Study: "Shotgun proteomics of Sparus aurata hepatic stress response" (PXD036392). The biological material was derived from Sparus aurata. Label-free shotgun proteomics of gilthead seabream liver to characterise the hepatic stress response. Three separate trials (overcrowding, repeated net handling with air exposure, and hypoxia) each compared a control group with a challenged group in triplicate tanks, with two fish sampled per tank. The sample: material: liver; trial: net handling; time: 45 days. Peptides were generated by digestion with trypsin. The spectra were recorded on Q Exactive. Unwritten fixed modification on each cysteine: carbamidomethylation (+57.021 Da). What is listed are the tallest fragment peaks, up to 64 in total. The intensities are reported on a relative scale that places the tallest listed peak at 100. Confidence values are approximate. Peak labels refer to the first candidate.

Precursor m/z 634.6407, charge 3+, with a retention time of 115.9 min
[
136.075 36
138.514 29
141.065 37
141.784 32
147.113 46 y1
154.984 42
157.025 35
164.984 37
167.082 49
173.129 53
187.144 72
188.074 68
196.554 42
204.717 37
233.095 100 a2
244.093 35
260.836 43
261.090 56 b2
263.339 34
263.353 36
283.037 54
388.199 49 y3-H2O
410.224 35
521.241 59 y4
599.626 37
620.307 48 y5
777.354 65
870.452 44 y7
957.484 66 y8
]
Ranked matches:
  METLENNLSHLVDQMK [90%]
Modified residues: none; Calculated monoisotopic mass: 1900.9023 Da; Cleavages seen: 6 of 15; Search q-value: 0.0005; Neutral mass: 1900.900 Da